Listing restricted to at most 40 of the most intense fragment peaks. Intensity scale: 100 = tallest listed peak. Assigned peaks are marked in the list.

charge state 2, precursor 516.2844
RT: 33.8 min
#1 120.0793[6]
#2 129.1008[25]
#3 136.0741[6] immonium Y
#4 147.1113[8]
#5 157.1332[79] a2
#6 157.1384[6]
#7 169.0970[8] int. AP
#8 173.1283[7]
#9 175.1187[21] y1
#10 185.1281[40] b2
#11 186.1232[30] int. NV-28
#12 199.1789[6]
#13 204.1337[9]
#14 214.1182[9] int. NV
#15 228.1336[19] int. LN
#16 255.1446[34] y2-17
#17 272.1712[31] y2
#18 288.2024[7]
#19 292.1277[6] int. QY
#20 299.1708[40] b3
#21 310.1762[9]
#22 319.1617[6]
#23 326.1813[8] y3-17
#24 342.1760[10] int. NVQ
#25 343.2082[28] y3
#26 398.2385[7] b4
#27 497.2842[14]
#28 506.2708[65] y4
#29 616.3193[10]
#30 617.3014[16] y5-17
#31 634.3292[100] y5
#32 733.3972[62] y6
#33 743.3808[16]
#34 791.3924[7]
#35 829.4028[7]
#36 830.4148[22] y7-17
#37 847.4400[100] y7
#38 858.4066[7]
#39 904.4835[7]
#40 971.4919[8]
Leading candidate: ALNVQYAPR
Chance of being right: 0.99
Modified residues: none; Chemical formula: C46H74N14O13; Calculated monoisotopic mass: 1030.5560 Da; Error: -1.7 ppm; Bonds covered: 7 of 8; Neutral mass: 1030.554 Da; Order not shown by the fragments: A1-L2

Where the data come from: The sample comes from Homo sapiens. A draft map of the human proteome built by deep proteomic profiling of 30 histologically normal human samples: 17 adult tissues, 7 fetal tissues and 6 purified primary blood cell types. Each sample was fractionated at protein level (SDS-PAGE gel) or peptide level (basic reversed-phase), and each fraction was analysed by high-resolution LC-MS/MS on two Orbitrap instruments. Experimental condition: clinical group: histologically normal; time: adult; material: B cells; extract: basic reversed-phase peptide fractionation; method: basic reversed-phase fractionation, LTQ Orbitrap Elite; fraction: 04. Ions fragmented via HCD.